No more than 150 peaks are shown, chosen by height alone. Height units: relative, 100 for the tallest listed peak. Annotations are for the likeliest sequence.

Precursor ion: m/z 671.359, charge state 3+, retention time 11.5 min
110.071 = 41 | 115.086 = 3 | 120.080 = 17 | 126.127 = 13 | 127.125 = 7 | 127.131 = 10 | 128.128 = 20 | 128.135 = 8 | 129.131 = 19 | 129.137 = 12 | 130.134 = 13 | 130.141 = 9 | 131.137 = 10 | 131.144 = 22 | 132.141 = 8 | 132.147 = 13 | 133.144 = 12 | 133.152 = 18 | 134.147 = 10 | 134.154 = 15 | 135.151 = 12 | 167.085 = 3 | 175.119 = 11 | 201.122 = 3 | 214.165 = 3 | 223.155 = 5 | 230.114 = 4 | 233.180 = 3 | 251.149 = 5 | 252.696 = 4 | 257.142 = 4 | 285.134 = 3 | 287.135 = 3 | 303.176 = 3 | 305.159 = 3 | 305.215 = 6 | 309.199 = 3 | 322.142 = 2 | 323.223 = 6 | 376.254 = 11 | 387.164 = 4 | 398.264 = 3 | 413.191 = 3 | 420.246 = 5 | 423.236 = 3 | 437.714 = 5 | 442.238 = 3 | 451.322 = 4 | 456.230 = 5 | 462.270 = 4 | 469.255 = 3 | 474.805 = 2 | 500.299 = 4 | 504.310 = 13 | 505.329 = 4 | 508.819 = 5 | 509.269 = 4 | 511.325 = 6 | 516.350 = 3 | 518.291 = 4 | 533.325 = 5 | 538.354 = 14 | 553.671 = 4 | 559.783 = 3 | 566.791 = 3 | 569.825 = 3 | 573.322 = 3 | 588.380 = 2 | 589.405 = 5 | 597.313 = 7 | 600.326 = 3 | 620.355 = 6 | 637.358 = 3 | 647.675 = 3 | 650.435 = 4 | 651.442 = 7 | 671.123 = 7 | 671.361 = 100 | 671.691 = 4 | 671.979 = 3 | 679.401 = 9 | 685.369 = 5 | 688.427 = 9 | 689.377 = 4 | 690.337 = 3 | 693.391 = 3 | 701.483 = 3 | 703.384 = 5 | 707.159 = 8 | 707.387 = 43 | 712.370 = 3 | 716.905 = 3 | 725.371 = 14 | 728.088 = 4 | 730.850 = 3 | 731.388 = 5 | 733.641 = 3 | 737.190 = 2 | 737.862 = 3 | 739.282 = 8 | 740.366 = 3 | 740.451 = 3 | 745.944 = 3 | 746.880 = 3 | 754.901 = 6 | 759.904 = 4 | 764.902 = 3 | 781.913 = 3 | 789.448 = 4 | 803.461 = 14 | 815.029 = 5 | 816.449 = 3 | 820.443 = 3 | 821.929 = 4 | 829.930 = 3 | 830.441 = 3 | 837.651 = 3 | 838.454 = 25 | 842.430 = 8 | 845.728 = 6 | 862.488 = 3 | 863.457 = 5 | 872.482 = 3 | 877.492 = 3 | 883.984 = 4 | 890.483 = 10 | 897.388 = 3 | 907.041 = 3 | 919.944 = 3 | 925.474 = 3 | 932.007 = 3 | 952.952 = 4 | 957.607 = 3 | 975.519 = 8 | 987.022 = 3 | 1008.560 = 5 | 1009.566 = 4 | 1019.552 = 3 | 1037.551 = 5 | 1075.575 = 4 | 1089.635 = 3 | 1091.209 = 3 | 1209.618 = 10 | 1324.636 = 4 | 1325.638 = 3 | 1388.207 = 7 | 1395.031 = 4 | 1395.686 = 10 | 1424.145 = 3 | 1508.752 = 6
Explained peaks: 175.119 -> y1, 469.255 -> y3, 597.313 -> y4, 725.371 -> y5, 838.454 -> y6, 975.519 -> y7, 1209.618 -> y9, 1324.636 -> y10, 1395.686 -> y11, 1508.752 -> y12, 376.254 -> b1, 504.310 -> b2, 688.427 -> b4, 803.461 -> b5, 890.483 -> b6, 1037.551 -> b7, 305.159 -> y2-NH3, 872.482 -> b6-H2O, 1019.552 -> b7-H2O, 589.405 -> a3, 862.488 -> a6, 1009.566 -> a7, 671.361 -> precursor+++, 110.071 -> immonium H, 120.080 -> immonium F, 305.215 -> whole tag, 126.127 -> reporter, 127.125 -> reporter, 127.131 -> reporter, 128.128 -> reporter, 128.135 -> reporter, 129.131 -> reporter, 129.137 -> reporter, 130.134 -> reporter, 130.141 -> reporter, 131.137 -> reporter, 131.144 -> reporter, 132.141 -> reporter, 132.147 -> reporter, 133.144 -> reporter, 133.152 -> reporter, 134.147 -> reporter, 134.154 -> reporter, 135.151 -> reporter, 671.691 -> precursor+++ isotope, 1325.638 -> y10 isotope
Plausible peptides: {"[TMTpro]-AQLADSFHLQQFFR": 0.99}
Chemical formula: C87[13C]7H139N23[15N]2O24; Backbone bonds with an ion: 12 of 13; Protein's organism: Homo sapiens; Order not shown by the fragments: none

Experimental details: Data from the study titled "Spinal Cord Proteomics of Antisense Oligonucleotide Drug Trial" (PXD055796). The specimen is from Homo sapiens. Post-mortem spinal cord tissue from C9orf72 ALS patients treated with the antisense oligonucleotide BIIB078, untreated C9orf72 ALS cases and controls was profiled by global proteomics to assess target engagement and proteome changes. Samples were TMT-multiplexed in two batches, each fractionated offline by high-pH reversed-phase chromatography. Experimental condition: run type: fraction series; material: spinal cord tissue; extract: high-pH reversed-phase peptide fraction; fraction: 23. Digest: trypsin. Mass spectrometer Orbitrap Astral, fragmentation HCD.